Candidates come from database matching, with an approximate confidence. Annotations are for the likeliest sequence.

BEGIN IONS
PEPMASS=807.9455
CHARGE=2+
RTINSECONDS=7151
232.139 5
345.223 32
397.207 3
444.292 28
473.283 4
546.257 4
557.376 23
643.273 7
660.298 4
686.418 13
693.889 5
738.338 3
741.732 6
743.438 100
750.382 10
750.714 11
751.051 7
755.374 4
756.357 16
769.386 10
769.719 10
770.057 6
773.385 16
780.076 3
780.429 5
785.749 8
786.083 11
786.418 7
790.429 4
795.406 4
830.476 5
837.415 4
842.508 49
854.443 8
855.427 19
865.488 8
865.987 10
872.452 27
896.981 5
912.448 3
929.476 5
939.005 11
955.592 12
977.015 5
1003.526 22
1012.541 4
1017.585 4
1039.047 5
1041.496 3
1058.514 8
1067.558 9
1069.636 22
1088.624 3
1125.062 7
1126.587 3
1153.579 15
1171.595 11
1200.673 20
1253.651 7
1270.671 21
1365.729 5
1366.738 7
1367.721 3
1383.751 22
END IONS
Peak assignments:
  232.139 y2
  345.223 y3
  444.292 y4
  557.376 y5
  686.418 y6
  743.438 y7
  842.508 y8
  955.592 y9
  1069.636 y10
  1200.673 y11
  693.889 y13(2+)
  546.257 b5
  660.298 b6
  773.385 b7
  872.452 b8
  929.476 b9
  1058.514 b10
  1171.595 b11
  1270.671 b12
  1383.751 b13
  397.207 b4-18
  643.273 b6-17
  755.374 b7-18
  756.357 b7-17
  854.443 b8-18
  855.427 b8-17
  912.448 b9-17
  1041.496 b10-17
  1153.579 b11-18
  1253.651 b12-17
  1365.729 b13-18
  1366.738 b13-18 13C
Assignment: LDSVMNLVGELVLGR (confidence 99%)
Modified residues: none
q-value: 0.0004

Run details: Digestion of the proteins employed trypsin. Instrument: LTQ Orbitrap Velos; fragmentation: CID.